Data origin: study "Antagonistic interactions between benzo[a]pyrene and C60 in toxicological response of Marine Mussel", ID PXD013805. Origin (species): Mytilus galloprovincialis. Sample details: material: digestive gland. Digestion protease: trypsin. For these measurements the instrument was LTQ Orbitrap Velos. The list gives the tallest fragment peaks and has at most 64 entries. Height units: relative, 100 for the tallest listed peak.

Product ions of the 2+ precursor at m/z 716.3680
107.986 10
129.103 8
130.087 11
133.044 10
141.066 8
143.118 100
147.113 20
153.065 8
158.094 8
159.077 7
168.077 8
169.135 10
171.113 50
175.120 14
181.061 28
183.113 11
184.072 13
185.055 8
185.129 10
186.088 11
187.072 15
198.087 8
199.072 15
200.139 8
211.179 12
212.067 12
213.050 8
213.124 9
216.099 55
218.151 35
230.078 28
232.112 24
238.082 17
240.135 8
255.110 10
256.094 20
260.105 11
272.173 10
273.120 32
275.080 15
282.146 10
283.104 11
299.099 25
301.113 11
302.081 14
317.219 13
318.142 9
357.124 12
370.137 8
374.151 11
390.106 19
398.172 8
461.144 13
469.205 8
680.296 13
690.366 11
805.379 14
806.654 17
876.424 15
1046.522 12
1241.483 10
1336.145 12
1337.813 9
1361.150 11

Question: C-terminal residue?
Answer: Lysine (K)

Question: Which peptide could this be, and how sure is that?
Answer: GISQGLADNC[+57.0215]VVAK, near certain

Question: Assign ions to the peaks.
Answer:
147.113 y1+
218.151 y2+
317.219 y3+
690.366 y6+
805.379 y7+
876.424 y8+
1046.522 y10+
171.113 b2+
129.103 y1-H2O+
130.087 y1-NH3+
200.139 y2-H2O+
240.135 b3-H2O+
143.118 a2+
255.110 internal SQG-H2O
273.120 internal SQG
301.113 internal ADN
374.151 internal NC[+57.0215]V
390.106 internal DNC[+57.0215]
461.144 internal ADNC[+57.0215]
133.044 imm(C(cam))

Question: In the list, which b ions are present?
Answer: b2.